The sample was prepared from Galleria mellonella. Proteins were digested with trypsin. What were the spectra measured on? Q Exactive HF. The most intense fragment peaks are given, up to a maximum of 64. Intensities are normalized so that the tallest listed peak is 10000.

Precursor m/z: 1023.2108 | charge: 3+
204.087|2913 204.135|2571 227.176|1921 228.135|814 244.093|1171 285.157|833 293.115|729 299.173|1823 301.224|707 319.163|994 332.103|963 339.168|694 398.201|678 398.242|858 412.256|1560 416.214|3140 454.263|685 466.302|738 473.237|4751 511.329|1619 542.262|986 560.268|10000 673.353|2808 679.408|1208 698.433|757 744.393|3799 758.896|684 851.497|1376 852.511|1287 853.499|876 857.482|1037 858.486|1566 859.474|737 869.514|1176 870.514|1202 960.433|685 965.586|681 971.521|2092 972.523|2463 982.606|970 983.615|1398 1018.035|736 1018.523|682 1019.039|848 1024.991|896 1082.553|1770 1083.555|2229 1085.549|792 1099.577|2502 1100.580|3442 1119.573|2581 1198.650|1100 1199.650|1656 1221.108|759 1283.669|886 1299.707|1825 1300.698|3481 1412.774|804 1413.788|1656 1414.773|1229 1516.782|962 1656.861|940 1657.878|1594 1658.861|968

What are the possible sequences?
LLGQVSVTAIGNC(cam)VNELTVQNLAISGPN(deam)GK
Conf.: 0.99

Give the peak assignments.
204.135 y2+
227.176 b2+
228.135 internal-QV
244.093 internal-NE
285.157 internal-GQV
299.173 internal-LGQ
319.163 y3+
332.103 internal-GNC(cam)
398.242 internal-LGQV
412.256 b4+
416.214 y4+
473.237 y5+
511.329 b5+
542.262 y6-H2O+
560.268 y6+
673.353 y7+
679.408 b7-H2O+
744.393 y8+
851.497 b9-H2O+
857.482 y9+
869.514 b9+
870.514 b9+ 13C
971.521 y10+
972.523 y10+ 13C
982.606 b10+
1082.553 y11-NH3+
1083.555 y11-NH3+ 13C
1099.577 y11+
1198.650 y12+
1299.707 y13+
1412.774 b14+

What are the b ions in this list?
b2, b4, b5, b9, b10 and b14.

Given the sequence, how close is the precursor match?
Since the calculated m/z is 1023.2079, the error works out to +2.8 ppm.

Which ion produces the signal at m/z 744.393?
m/z 744.393: y8+, the last 8 residues (AISGPNGK), charge 1+.